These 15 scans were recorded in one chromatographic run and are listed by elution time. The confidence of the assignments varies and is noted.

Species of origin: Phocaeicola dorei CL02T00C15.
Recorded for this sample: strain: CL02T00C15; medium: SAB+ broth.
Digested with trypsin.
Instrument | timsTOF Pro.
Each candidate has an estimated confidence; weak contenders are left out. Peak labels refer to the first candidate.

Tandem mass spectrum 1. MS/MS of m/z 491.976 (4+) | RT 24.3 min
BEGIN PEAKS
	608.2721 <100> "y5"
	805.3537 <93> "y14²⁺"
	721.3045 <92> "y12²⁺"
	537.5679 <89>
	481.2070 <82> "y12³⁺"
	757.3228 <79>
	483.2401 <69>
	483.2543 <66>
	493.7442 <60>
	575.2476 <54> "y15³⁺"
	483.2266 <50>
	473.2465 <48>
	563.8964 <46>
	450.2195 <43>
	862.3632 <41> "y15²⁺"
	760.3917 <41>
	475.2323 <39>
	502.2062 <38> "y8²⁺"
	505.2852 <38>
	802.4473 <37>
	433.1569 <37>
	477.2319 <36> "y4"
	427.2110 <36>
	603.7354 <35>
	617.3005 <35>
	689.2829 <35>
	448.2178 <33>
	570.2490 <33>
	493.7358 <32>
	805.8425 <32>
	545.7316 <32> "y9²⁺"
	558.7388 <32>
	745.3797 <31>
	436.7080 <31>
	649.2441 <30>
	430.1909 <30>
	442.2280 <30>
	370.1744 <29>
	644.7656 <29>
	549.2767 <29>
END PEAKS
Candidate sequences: {"AGINPAHVDSEEHMESNK": "90%"}
Modifications: none
Bonds covered: 7 of 17
Protein match: Elongation factor Ts (tsf, A0A5C6K7X8)
Residues: 225-242
Observed mass: 1963.875 Da
Order taken from the database: A1-I3, P5-A6, H7-D9, E11-H13, E15-K18

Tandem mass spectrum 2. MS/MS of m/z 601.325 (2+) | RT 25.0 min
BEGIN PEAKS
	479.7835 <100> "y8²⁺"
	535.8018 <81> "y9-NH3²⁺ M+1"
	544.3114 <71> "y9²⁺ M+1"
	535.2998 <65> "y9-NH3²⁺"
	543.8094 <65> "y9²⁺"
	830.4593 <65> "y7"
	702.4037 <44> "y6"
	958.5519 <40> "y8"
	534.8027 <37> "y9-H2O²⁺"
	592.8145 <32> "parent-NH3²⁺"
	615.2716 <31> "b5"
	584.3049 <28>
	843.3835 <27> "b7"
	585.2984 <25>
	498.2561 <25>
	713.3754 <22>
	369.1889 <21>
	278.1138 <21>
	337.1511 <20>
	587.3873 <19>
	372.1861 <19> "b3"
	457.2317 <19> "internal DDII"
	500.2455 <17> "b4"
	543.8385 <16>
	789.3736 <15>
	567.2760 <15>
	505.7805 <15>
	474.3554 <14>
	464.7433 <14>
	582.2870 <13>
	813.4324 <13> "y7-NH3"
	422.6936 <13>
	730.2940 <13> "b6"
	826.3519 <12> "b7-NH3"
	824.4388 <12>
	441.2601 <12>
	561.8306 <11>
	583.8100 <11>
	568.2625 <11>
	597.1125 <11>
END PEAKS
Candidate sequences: {"DQKQDDIIVK": "99%"}
Modifications: none
Bonds covered: 7 of 9
Protein match: Biopolymer transporter ExbD (CE91St7_22830, A0A076IW69)
Residues: 51-60
Observed mass: 1200.635 Da
Order taken from the database: I8-K10

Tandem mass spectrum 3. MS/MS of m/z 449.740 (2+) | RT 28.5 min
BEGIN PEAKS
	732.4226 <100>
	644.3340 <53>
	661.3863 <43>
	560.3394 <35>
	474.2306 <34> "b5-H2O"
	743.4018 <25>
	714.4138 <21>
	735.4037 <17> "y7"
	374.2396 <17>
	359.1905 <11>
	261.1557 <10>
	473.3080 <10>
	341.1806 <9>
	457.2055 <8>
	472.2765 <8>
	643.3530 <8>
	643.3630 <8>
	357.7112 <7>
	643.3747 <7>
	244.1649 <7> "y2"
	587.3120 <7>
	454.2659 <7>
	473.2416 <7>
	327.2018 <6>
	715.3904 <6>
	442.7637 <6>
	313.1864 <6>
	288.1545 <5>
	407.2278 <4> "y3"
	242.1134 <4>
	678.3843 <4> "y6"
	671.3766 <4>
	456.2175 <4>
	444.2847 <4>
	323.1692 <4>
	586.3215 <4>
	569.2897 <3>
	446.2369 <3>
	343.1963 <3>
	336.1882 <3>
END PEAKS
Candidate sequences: {"YGGTLYPK": "90%"}
Modifications: none
Bonds covered: 4 of 7
Protein match: SusD/RagB family nutrient-binding outer membrane lipoprotein (E1J06_18920, A0A4R4HEP0)
Residues: 155-162
Observed mass: 897.465 Da
Order taken from the database: G3-L5, P7-K8

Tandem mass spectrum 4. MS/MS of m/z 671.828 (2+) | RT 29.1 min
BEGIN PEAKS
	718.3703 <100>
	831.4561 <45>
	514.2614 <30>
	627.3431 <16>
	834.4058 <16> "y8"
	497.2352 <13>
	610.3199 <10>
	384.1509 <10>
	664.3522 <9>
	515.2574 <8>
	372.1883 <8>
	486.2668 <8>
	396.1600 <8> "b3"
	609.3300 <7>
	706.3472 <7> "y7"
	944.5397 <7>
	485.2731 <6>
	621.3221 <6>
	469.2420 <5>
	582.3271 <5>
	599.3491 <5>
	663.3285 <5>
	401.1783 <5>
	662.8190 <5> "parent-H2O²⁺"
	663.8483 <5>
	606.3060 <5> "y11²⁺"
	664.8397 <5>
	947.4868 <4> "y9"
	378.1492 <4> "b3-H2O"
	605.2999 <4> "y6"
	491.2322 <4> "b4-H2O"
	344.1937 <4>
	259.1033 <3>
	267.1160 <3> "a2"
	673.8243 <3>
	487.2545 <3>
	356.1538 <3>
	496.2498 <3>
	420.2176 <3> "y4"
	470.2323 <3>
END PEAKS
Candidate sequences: {"MYTIQTNASGTR": "99%"}
Modifications: none
Bonds covered: 6 of 11
Observed mass: 1341.641 Da
Order taken from the database: Y2-T3, N7-A8, S9-R12

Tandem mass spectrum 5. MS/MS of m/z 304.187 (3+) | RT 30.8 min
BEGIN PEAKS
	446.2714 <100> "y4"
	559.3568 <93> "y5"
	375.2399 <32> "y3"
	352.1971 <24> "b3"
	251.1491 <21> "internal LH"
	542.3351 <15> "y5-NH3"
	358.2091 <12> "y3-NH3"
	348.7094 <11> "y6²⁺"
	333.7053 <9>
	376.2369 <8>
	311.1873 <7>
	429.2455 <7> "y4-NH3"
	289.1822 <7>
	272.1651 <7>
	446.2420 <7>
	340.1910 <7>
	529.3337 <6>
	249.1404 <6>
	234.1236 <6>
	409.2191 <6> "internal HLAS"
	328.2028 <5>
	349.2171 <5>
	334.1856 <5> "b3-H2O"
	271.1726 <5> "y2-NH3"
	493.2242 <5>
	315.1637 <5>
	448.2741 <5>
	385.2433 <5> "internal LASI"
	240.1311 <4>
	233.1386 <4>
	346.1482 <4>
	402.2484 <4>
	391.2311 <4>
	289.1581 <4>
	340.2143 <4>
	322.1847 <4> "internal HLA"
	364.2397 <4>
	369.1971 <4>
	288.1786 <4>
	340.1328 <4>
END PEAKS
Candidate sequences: {"TLHLASIR": "99%"}
Modifications: none
Bonds covered: 4 of 7
Protein match: Histidine decarboxylase (CE91St7_03630, A0A076J249)
Residues: 174-181
Observed mass: 909.539 Da
Order taken from the database: T1-L2, S6-R8

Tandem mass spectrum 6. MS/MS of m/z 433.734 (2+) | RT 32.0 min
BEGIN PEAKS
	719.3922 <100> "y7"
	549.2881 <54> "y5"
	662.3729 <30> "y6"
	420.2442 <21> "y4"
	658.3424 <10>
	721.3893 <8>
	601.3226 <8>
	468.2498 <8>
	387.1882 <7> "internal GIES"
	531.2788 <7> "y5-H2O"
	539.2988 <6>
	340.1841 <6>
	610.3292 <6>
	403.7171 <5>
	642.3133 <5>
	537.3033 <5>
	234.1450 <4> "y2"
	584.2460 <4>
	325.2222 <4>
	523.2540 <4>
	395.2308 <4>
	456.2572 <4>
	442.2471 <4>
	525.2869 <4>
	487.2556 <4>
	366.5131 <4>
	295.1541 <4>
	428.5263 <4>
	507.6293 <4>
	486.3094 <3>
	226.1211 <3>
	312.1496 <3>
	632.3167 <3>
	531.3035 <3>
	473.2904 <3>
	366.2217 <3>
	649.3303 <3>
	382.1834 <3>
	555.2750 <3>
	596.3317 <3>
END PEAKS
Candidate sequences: {"FGIESVSK": "99%"}
Modifications: none
Bonds covered: 5 of 7
Protein match: Glutaminase (glsA, A0A5C6LCR6)
Residues: 65-72
Observed mass: 865.453 Da
Order taken from the database: S5-V6, S7-K8

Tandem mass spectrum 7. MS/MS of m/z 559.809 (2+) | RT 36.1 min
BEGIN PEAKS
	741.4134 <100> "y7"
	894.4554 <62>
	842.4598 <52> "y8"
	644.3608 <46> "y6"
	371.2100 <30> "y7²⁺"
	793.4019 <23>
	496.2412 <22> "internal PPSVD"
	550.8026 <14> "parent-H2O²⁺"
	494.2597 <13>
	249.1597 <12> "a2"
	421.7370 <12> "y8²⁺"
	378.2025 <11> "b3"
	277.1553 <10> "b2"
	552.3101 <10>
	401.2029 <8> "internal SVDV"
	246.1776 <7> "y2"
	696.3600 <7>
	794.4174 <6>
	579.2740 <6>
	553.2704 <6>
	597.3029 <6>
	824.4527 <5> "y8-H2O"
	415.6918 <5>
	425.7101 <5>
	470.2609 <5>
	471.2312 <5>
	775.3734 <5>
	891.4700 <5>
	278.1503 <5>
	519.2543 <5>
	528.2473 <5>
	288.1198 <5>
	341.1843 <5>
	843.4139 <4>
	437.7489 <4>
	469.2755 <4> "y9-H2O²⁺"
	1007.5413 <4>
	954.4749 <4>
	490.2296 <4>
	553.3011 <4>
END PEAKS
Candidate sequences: {"YLTPPSVDVK": "90%"}
Modifications: none
Bonds covered: 4 of 9
Protein match: Small ribosomal subunit protein bS18 (rpsR, A0A076IS16)
Residues: 10-19
Observed mass: 1117.603 Da
Order taken from the database: Y1-L2, P5-D8, V9-K10

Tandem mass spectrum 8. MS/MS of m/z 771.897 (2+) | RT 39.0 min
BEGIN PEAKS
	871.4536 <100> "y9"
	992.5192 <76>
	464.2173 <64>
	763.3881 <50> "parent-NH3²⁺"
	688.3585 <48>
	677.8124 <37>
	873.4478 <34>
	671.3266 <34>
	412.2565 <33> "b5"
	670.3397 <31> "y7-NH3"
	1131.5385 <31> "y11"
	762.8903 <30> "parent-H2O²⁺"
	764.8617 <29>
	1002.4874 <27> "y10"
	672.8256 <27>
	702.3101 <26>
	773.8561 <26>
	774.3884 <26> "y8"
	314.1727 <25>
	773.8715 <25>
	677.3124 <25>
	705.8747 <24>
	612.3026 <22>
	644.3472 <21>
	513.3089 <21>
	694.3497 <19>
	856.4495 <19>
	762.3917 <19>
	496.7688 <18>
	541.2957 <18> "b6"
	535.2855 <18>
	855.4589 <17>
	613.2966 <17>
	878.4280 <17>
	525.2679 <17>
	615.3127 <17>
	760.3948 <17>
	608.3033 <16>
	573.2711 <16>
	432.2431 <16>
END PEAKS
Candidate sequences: {"VGVGVEMPSVDGTPAK": "90%"}
Modifications: none
Bonds covered: 4 of 15
Observed mass: 1541.779 Da
Order taken from the database: V1-V5, S9-K16

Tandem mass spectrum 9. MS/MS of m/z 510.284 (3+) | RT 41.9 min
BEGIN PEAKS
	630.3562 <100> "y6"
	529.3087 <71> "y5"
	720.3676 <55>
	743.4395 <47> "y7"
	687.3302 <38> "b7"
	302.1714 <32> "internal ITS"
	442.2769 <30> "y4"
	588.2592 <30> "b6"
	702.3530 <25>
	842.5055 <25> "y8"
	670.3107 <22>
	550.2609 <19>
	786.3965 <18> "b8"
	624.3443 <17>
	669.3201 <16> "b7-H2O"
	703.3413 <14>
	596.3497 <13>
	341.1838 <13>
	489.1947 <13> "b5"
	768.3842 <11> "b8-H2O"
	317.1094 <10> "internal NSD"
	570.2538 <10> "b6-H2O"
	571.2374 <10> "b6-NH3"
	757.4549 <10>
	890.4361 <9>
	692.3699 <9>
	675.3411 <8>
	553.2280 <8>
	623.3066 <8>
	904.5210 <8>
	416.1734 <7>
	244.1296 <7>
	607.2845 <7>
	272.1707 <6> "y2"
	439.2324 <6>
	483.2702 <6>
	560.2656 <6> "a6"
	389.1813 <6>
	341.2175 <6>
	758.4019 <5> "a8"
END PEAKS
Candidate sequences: {"TANSDVVVITSGIPR": "99%"}
Modifications: none
Bonds covered: 8 of 14
Protein match: Malate dehydrogenase (mdh, A0A412Z0P5)
Residues: 69-83
Observed mass: 1527.830 Da
Order taken from the database: T1-D5, G12-I13, P14-R15

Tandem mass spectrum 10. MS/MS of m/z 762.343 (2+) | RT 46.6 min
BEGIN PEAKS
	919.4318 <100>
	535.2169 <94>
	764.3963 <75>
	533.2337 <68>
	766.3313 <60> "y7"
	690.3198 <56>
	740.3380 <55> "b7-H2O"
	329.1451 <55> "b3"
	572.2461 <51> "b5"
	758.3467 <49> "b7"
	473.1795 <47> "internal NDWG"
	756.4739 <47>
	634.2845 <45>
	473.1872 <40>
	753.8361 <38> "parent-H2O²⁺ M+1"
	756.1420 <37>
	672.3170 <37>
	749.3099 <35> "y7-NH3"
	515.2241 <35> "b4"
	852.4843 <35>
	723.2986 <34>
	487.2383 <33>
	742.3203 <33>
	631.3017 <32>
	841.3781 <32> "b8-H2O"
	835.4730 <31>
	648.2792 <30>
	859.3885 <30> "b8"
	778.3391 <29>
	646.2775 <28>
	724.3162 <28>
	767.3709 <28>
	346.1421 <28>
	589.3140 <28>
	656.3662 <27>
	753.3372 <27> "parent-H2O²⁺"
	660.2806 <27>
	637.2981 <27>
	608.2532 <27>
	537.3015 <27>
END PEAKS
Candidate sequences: {"VNDWGSVTGNFDVN": "90%"}
Modifications: none
Bonds covered: 5 of 13
Observed mass: 1522.671 Da
Order taken from the database: V1-D3, S6-V7, G9-N14

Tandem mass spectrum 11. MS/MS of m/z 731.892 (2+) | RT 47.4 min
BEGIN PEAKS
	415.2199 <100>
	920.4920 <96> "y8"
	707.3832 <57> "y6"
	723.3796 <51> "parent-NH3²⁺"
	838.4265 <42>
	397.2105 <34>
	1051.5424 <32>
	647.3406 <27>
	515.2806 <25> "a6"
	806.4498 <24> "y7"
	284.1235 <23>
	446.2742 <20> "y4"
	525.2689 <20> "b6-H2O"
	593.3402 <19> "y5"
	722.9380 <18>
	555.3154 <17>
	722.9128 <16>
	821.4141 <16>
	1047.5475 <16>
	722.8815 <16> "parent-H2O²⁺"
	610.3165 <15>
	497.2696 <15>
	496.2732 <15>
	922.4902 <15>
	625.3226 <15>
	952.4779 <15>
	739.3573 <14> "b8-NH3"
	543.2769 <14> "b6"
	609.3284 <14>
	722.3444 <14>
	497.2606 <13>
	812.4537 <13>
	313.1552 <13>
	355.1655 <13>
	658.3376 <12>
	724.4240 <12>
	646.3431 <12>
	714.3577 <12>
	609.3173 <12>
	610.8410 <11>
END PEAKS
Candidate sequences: {"GSLDGINVNFTGIR": "50%", "GTLDGVNVNFTGIR": "40%"}
Another sequence also explains some of the peaks.
Observed mass: 1461.769 Da

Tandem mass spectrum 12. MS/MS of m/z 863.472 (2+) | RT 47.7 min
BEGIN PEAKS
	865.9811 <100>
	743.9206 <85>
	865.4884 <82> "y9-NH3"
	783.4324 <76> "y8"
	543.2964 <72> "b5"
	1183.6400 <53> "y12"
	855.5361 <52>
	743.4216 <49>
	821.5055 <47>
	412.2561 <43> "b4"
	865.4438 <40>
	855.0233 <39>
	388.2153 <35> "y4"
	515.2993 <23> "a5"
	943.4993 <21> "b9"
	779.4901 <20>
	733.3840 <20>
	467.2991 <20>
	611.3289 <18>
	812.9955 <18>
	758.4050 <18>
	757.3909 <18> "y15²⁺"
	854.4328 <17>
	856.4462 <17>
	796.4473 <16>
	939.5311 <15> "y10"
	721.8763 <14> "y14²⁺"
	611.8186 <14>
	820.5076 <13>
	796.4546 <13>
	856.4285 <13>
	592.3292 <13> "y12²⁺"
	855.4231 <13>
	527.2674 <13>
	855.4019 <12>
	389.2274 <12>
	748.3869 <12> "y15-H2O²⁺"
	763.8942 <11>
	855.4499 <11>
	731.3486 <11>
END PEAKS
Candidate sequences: {"LVAQMPFGVPVAQPGSK": "90%"}
Modifications: none
Bonds covered: 7 of 16
Observed mass: 1724.929 Da
Order taken from the database: L1-V2, P6-F7, G8-V9, P10-Q13, P14-K17

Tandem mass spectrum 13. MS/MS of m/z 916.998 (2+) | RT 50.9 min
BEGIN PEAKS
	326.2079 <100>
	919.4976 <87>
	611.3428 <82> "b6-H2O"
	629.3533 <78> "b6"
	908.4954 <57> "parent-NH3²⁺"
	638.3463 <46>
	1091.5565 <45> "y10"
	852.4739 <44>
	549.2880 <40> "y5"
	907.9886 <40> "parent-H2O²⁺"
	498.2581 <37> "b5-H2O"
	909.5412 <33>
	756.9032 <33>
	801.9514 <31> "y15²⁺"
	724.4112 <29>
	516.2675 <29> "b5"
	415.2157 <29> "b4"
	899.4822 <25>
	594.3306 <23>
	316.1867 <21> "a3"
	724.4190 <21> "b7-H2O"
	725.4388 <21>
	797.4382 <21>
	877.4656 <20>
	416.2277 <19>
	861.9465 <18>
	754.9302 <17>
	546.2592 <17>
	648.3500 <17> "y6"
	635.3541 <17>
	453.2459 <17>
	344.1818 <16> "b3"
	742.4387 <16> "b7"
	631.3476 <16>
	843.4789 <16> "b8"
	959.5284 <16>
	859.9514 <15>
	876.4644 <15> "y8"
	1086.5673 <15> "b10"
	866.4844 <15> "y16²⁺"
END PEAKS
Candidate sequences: {"TEIATLLTNEVVSESVK": "99%"}
Modifications: none
Bonds covered: 12 of 16
Observed mass: 1831.981 Da
Order taken from the database: S13-K17

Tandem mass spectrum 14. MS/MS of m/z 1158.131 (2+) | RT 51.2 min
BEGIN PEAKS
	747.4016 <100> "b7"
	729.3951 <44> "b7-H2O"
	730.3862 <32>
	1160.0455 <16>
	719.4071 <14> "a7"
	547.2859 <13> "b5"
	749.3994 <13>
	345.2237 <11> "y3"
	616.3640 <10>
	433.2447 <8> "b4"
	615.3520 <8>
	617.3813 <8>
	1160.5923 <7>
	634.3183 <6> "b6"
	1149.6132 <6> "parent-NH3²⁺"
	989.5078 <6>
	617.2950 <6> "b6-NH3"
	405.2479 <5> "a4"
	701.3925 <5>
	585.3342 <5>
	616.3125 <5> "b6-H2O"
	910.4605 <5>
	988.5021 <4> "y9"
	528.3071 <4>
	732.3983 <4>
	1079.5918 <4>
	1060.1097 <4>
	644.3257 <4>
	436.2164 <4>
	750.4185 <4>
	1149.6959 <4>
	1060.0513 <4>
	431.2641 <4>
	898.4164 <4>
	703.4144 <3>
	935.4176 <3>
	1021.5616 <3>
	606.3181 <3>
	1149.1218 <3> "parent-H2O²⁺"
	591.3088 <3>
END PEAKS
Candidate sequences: {"LYGVNSIPATVLVDQEGTIVAR": "90%"}
Modifications: none
Bonds covered: 6 of 21
Observed mass: 2314.247 Da
Order taken from the database: L1-V4, P8-V13, D14-I19, V20-R22

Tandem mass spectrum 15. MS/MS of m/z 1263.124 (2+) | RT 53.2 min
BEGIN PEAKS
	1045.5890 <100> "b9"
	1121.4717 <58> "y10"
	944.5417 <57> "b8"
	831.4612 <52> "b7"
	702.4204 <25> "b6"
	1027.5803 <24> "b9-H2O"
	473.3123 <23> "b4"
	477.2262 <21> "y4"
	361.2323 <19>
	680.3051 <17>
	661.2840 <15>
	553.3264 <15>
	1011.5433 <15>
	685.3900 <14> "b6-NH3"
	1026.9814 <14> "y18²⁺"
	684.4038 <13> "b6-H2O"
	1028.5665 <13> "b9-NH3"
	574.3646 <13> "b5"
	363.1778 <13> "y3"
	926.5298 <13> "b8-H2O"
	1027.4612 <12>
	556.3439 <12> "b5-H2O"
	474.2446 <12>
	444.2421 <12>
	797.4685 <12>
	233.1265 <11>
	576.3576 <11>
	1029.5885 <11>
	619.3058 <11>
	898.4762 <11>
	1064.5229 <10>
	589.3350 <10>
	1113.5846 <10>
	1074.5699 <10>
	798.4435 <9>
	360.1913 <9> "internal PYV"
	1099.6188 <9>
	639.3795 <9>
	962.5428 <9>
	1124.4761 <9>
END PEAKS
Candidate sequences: {"VLFITQEITPYVPESEMANMGR": "90%"}
Modifications: none
Bonds covered: 9 of 21
Observed mass: 2524.233 Da
Order taken from the database: V1-I4, P10-V12, P13-A18, M20-R22